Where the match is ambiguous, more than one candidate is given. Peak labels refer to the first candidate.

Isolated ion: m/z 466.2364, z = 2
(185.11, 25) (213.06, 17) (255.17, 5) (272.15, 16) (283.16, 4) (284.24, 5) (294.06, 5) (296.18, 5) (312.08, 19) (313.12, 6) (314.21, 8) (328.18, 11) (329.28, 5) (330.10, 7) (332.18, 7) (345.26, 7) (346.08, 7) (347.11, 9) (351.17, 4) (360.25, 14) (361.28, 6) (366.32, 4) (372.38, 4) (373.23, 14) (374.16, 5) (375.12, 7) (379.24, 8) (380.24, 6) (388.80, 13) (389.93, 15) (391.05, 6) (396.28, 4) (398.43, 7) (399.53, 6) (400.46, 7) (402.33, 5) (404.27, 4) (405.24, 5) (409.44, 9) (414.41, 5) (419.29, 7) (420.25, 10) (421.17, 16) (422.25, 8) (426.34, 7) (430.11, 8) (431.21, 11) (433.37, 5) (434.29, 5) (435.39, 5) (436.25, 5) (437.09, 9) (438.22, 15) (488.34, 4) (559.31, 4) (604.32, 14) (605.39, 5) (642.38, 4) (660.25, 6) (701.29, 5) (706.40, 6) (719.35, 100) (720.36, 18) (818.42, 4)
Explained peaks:
185.11: a2+
213.06: b2+
255.17: y2-NH3+
272.15: y2+
328.18: b3+
360.25: y6++
373.23: y3+
374.16: y3+ M+1
426.34: y4-H2O+
488.34: b4+
559.31: b5+
604.32: y5+
605.39: y5+ M+1
642.38: b6-H2O+
660.25: b6+
701.29: y6-H2O+
719.35: y6+
720.36: y6+ M+1
818.42: y7+
Best match: LVDC[Carbamidomethyl]ATPR
Certainty: 99%
Mods: carbamidomethylation on C4; Chemical formula: C38H66N12O13S; Error: -1.1 ppm; Intensity explained: 46%; Bond coverage: 6 of 7; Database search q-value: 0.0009; Stretches of unproven order: P7-R8

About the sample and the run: The biological material was derived from Trypanosoma cruzi Dm28c. Affinity-purified proteins were run into 4–12% NuPAGE gel, silver-stained, excised and digested in-gel with trypsin; peptides were analysed by nano LC-MS/MS on C18 with an Orbitrap (data-dependent CID). Sample details: strain: Dm28c; genotype: wild type. The proteins underwent trypsin digestion. Mass spectrometer used: LTQ Orbitrap XL ETD. MS2 resolution: low (0.5 m/z tolerance).